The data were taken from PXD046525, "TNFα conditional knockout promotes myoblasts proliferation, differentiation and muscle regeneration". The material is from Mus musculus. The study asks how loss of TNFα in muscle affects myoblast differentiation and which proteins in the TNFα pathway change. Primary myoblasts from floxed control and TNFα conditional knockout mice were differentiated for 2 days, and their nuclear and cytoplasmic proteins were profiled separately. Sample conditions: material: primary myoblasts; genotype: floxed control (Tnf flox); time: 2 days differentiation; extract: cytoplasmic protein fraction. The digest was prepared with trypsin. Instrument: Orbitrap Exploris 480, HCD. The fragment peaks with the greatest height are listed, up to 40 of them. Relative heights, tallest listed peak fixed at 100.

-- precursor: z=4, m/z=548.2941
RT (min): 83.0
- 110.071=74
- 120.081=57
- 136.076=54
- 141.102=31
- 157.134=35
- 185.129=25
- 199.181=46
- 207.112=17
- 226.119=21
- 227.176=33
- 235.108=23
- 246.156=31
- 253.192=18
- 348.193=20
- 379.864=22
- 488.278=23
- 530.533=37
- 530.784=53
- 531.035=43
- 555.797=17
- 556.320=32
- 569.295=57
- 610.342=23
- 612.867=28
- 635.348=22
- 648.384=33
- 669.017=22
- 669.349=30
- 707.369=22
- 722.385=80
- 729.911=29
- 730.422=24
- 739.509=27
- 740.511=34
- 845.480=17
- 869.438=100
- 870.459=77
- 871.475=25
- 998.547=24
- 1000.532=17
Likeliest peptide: APQLGPHELQHIFSFLEAR (probable)
Theoretical neutral mass: 2189.1382 Da
Explained intensity: 39%
Bonds covered: 6 of 18
Protein match: F-box and WD-40 domain protein 17 (Fbxw17, Q8CFE8)
Protein's organism: Mus musculus
Neutral mass: 2189.147 Da
Order taken from the database: P2-I12, L16-E17, A18-R19
Labelled peaks: 246.156 is y(2) +AR; 488.278 is y(4) +LE; 635.348 is y(5) +F; 722.385 is y(6) +S; 869.438 is y(7) +F; 530.533 is y(18)^4; 141.102 is a(2); 110.071 is imm(H); 120.081 is imm(F); 530.784 is y(18)^4 M+1; 531.035 is y(18)^4 M+2